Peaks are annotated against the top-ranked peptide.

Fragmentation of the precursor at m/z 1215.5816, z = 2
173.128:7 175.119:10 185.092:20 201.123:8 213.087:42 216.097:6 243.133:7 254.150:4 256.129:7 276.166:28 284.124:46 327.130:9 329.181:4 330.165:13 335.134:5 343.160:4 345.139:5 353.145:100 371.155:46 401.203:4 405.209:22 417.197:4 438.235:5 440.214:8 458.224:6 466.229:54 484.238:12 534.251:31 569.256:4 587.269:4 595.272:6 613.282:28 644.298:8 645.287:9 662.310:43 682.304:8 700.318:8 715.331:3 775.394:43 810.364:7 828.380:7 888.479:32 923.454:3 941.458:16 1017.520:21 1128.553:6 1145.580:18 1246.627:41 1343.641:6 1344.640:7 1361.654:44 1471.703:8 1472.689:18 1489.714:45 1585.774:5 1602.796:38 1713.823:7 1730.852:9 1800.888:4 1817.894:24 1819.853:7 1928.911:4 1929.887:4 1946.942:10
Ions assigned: 175.119 = y1; 276.166 = y2; 405.209 = y3; 534.251 = y4; 662.310 = y5; 775.394 = y6; 888.479 = y7; 1017.520 = y8; 1145.580 = y9; 1246.627 = y10; 1361.654 = y11; 1489.714 = y12; 1602.796 = y13; 1730.852 = y14; 1817.894 = y15; 1946.942 = y16; 213.087 = b2; 284.124 = b3; 371.155 = b4; 484.238 = b5; 613.282 = b6; 700.318 = b7; 828.380 = b8; 941.458 = b9; 644.298 = y5-H2O; 645.287 = y5-NH3; 1128.553 = y9-NH3; 1343.641 = y11-H2O; 1471.703 = y12-H2O; 1472.689 = y12-NH3; 1585.774 = y13-NH3; 1713.823 = y14-NH3; 1928.911 = y16-H2O; 1929.887 = y16-NH3; 353.145 = b4-H2O; 466.229 = b5-H2O; 595.272 = b6-H2O; 682.304 = b7-H2O; 810.364 = b8-H2O; 923.454 = b9-H2O; 185.092 = a2; 256.129 = a3; 343.160 = a4; 173.128 = int. SL-CO; 201.123 = int. SL; 216.097 = int. SQ; 243.133 = int. LE; 327.130 = int. ESQ-H2O; 329.181 = int. SQL; 330.165 = int. SLE; 345.139 = int. ESQ; 401.203 = int. ASLE; 417.197 = int. SLES; 458.224 = int. LESQ; 1344.640 = y11-H2O 13C
Possible peptides:
1. [Delta:H(2)C(2)]-DAASLESQLQDTQELLQEETR [0.90]
Modified residues: an acetaldehyde adduct on the N-terminus
Monoisotopic mass: 2429.1558 Da
Mass error: -2.9 ppm
Cleavages seen: 19 of 20
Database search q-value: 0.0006
Measured neutral mass: 2429.149 Da
Order not shown by the fragments: D1-A2

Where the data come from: The peptides come from proteins digested with trypsin. Acquired on Orbitrap Fusion Lumos with HCD.